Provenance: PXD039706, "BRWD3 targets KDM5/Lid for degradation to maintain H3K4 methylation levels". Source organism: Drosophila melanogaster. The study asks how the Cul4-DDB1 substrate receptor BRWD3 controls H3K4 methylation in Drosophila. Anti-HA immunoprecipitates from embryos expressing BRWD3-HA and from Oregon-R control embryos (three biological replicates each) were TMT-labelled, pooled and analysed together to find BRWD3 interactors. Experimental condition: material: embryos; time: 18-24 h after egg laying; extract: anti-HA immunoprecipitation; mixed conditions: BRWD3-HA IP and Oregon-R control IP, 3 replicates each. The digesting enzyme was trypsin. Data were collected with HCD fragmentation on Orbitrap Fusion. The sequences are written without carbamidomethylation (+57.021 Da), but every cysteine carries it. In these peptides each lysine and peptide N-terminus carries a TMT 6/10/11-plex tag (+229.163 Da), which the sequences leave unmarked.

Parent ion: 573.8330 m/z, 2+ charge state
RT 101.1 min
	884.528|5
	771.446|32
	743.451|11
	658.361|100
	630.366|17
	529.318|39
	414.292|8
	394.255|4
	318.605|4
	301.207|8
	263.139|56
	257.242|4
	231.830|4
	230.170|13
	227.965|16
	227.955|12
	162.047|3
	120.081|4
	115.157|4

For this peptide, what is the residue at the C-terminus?
Phenylalanine, written F.

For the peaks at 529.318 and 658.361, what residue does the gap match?
The difference is 129.043, which corresponds to glutamate (E), residue mass 129.043.

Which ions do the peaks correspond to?
263.139 (y2+ +PF), 301.207 (b1+ +A), 414.292 (b2+ +L), 529.318 (b3+ +D), 658.361 (b4+ +E), 771.446 (b5+ +I), 884.528 (b6+ +L), 630.366 (a4+), 743.451 (a5+), 120.081 (Imm-F), 230.170 (tag ion)

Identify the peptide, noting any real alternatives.
ALDEILPF - 0.99

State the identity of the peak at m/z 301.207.
Ion b1+ is the peak at m/z 301.207: the first residue (A), charge 1+.

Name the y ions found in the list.
y2.